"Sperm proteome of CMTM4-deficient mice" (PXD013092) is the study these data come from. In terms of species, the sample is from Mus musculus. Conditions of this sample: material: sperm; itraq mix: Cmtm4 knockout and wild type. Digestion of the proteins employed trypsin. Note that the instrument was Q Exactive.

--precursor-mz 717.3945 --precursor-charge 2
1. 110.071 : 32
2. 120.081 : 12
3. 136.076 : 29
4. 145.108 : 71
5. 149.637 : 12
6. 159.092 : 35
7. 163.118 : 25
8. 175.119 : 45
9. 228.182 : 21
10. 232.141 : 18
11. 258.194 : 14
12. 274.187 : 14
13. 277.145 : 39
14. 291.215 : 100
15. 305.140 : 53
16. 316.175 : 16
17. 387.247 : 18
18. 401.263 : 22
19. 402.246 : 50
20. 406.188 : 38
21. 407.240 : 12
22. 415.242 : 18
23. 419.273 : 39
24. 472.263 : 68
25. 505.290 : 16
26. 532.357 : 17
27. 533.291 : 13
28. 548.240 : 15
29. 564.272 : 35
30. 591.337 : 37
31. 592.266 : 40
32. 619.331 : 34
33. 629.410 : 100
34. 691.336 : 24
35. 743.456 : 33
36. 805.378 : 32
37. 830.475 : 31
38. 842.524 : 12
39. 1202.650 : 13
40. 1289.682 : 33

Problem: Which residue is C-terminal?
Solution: K, lysine.

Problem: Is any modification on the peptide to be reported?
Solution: Yes, it bears an iTRAQ 4-plex tag on the N-terminus, carbamidomethylation on C1 and an iTRAQ 4-plex tag on K9.

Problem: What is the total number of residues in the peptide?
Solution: The peptide is 9 residues long.

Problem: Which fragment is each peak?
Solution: 291.215 y1 +K(itraq4); 419.273 y2 +Q; 532.357 y3 +L; 629.410 y4 +P; 743.456 y5 +N; 842.524 y6 +V; 305.140 b1 +(itraq4)-C(cam); 406.188 b2 +T; 592.266 b3 +W; 691.336 b4 +V; 805.378 b5 +N; 274.187 y1-NH3; 401.263 y2-H2O; 402.246 y2-NH3; 277.145 a1; 564.272 a3; 159.092 immonium W; 145.108 intact tag

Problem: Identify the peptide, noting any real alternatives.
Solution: (itraq4)-C(cam)TWVNPLQK(itraq4) - 0.99

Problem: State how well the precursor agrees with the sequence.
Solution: The computed m/z is 717.3943; the error is therefore +0.3 ppm.

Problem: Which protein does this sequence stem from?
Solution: Radial spoke head protein 6 homolog A (Rsph6a, Q8CDR2), residues 545 to 553.

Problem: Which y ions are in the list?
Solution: y1, y2, y3, y4, y5 and y6.

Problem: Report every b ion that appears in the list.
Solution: b1, b2, b3, b4 and b5.